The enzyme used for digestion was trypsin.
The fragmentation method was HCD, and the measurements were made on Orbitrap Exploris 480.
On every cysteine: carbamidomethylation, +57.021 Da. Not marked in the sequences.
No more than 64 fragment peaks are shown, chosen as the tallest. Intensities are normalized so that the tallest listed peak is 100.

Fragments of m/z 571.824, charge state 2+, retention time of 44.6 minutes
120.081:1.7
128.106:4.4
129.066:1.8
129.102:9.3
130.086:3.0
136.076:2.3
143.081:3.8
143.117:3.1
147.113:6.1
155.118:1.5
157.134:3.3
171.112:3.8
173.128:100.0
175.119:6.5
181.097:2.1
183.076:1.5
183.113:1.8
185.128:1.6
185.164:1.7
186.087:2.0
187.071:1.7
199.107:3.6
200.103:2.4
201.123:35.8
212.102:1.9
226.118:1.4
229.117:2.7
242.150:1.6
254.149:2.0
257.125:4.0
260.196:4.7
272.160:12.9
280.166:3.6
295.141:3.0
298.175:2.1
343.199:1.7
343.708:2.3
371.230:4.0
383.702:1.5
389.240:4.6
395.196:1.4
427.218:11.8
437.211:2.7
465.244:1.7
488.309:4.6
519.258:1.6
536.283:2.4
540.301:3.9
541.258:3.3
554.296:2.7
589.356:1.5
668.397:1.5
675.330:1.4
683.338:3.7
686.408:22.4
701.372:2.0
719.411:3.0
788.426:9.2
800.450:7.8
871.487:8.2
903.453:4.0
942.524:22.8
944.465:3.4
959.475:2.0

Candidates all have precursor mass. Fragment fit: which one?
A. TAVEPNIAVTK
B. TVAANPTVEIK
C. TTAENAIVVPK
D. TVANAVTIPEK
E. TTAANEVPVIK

(B)
Count of matched b and y ions: 3 for A, 14 for B, 1 for C, 7 for D and 2 for E.

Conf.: 0.99
Fragment annotation:
mz,ion
129.102,y1-H2O
130.086,y1-NH3
143.081,internal AA
143.117,internal VA-CO
147.113,y1
171.112,internal VA
173.128,a2
181.097,internal PT-H2O
183.113,b2-H2O
186.087,internal AN
199.107,internal PT
201.123,b2
212.102,internal NP
229.117,internal VE
242.150,internal VAA
254.149,b3-H2O
257.125,internal AAN
260.196,y2
272.160,b3
280.166,internal PTV-H2O
298.175,internal PTV
343.199,b4
343.708,y6++
371.230,y3-H2O
389.240,y3
427.218,internal PTVE
488.309,y4
536.283,b6-H2O
540.301,internal PTVEI
554.296,b6
589.356,y5
668.397,y6-H2O
686.408,y6
800.450,y7
871.487,y8
942.524,y9